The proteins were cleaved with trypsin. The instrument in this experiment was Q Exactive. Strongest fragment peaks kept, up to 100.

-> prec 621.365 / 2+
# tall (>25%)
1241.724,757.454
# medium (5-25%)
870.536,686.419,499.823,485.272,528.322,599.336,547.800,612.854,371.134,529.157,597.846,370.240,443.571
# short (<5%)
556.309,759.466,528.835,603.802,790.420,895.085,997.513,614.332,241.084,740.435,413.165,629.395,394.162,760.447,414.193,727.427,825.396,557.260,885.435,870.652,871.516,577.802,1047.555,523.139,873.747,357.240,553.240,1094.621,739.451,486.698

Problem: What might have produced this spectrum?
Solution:
  DAGKIAGLEVLR: high, 99%

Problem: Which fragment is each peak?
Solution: y3-NH3 = 370.240, b5 = 485.272, y9++ = 499.823, y10++ = 528.322, b6 = 556.309, p-NH3++ = 612.854, y5 = 629.395, y6 = 686.419, y7-H2O = 739.451, y7-NH3 = 740.435, y7 = 757.454, y8 = 870.536, p = 1241.724

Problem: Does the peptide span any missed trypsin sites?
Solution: 1 found, after K4.

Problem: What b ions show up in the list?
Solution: b5 and b6.

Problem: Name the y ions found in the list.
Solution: y5, y6, y7, y8, y9 and y10.